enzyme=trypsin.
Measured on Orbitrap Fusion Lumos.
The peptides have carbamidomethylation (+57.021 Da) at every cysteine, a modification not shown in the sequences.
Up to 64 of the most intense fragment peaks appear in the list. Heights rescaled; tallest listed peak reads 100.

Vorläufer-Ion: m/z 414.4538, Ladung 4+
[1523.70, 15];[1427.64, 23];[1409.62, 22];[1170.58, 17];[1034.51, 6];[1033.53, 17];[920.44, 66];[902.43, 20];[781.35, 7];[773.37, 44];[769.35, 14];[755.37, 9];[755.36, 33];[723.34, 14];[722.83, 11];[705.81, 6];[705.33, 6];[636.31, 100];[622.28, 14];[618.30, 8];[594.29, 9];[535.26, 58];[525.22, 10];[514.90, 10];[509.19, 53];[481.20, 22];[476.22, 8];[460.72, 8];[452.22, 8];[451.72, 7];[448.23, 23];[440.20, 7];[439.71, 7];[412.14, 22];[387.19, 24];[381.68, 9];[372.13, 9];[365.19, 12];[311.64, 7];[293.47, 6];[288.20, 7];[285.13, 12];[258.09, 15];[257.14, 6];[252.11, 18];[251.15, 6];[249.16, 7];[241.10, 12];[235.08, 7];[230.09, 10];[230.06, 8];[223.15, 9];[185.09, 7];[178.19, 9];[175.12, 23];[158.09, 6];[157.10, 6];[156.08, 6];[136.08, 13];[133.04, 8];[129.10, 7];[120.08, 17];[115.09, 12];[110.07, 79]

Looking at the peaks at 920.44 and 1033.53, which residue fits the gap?
The step is 113.09; leucine or isoleucine (L/I) has residue mass 113.08 and matches it.

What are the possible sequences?
1. LPCNHIFHTSCLR [firm]

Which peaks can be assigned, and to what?
110.07 imm(H) | 120.08 imm(F) | 133.04 imm(C(cam)) | 158.09 y1-NH3 | 175.12 y1 | 223.15 internal HI-CO | 230.09 internal PC-CO | 251.15 internal HI | 252.11 internal NH | 257.14 internal FH-CO | 258.09 internal PC | 285.13 internal FH | 288.20 y2 | 311.64 b5 2+ | 365.19 internal NHI | 372.13 internal PCN | 387.19 y6 2+ | 412.14 internal CNH | 448.23 y3 | 451.72 y7-H2O 2+ | 452.22 y7-NH3 2+ | 460.72 y7 2+ | 509.19 internal PCNH | 525.22 internal CNHI | 535.26 y4 | 618.30 y5-H2O | 622.28 b5 | 636.31 y5 | 722.83 y11 2+ | 723.34 y11 2+ isotope | 755.36 y6-H2O | 769.35 internal PCNHIF | 773.37 y6 | 902.43 y7-H2O | 920.44 y7 | 1033.53 y8 | 1170.58 y9 | 1427.64 y11-NH3 | 1523.70 y12-H2O

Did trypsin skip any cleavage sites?
Zero.

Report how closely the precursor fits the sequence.
The calculated m/z is 414.4540, so the error is -0.4 ppm.

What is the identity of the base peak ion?
What appears at m/z 636.31 is y5, namely the last 5 residues (TSCLR), charge 1+.

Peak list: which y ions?
y1, y2, y3, y4, y5, y6, y7, y8, y9 and y11.